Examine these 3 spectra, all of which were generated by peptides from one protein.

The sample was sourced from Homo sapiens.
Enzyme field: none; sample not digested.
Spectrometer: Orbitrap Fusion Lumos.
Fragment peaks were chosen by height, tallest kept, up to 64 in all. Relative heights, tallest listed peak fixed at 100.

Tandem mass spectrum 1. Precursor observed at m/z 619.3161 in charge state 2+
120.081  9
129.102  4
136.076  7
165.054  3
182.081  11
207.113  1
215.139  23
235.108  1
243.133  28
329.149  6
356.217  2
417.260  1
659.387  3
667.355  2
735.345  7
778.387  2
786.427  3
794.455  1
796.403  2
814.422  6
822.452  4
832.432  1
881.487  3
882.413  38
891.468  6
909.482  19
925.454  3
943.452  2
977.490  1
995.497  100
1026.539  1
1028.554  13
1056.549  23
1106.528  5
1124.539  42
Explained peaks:
* 182.081 = y1
* 329.149 = y2
* 735.345 = y5
* 882.413 = y6
* 995.497 = y7
* 1124.539 = y8
* 243.133 = b2
* 356.217 = b3
* 659.387 = b5
* 822.452 = b6
* 909.482 = b7
* 1056.549 = b8
* 977.490 = y7-H2O
* 1106.528 = y8-H2O
* 891.468 = b7-H2O
* 215.139 = a2
* 794.455 = a6
* 881.487 = a7
* 1028.554 = a8
* 207.113 = internal-SF-CO
* 235.108 = internal-SF
* 417.260 = internal-IFR
* 120.081 = imm. F
* 136.076 = imm. Y
Match: IEIFRYSFY
Probability: 99%
Lower-ranked matches: none

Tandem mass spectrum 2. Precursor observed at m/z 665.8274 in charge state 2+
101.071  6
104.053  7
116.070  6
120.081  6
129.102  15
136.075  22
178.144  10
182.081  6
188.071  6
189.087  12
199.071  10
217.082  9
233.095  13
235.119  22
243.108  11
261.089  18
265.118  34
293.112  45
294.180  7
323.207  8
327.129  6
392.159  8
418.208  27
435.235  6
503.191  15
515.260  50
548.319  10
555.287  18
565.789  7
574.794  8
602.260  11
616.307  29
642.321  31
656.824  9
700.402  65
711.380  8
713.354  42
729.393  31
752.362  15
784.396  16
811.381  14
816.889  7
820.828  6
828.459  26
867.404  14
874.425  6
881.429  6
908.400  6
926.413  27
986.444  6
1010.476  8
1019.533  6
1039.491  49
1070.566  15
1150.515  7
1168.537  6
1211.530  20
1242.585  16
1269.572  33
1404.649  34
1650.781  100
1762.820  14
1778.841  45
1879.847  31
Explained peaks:
* 182.081 = y1
* 418.208 = y3
* 515.260 = y4
* 616.307 = y5
* 729.393 = y6
* 828.459 = y7
* 1070.566 = y9
* 261.089 = b2
* 503.191 = b4
* 602.260 = b5
* 711.380 = y6-H2O
* 233.095 = a2
* 656.824 = parent-H2O^2+
* 435.235 = internal-TPHV
* 101.071 = imm. Q
* 104.053 = imm. M
* 136.075 = imm. Y
Match: MENQVLTPHVY
Probability: 99%
Lower-ranked matches: none
Probable co-eluting peptide: YEIDTGEETKF, charge 2, m/z 666.30; its peaks: b2 293.112, y2 294.180, y7 811.381, y8 926.413, y9 1039.491, y10 1168.537

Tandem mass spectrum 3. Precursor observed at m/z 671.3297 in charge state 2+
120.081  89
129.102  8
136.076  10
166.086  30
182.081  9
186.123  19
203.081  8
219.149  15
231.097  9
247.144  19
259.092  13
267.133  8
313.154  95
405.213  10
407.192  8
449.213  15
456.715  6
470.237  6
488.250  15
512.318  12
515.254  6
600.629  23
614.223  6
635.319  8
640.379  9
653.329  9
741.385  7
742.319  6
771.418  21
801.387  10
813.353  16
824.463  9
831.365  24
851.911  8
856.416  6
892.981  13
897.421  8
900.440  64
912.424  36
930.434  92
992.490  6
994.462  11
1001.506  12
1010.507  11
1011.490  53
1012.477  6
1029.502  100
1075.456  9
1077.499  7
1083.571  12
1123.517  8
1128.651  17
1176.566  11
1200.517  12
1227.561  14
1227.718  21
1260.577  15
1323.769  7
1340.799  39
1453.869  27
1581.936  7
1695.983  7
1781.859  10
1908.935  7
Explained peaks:
* 166.086 = y1
* 313.154 = y2
* 824.463 = y7
* 1083.571 = y9
* 259.092 = b2
* 831.365 = b7
* 930.434 = b8
* 1029.502 = b9
* 515.254 = b9^2+
* 1176.566 = b10
* 614.223 = b5-H2O
* 742.319 = b6-H2O
* 813.353 = b7-H2O
* 912.424 = b8-H2O
* 456.715 = b8-H2O^2+
* 1011.490 = b9-H2O
* 1012.477 = b9-NH3
* 231.097 = a2
* 1001.506 = a9
* 219.149 = internal-VF-CO
* 247.144 = internal-VF
* 120.081 = imm. F
Match: EEMQNKAVVFF
Probability: 99%
Lower-ranked matches: none

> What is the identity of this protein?
Very-long-chain (3R)-3-hydroxyacyl-CoA dehydratase 3 (HACD3, Q9P035).

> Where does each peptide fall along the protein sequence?
MENQVLTPHVY (1-11), EEMQNKAVVFF (236-246), IEIFRYSFY (254-262).

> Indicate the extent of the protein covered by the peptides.
The sequence coverage is 31 of 362 residues, equal to 9%.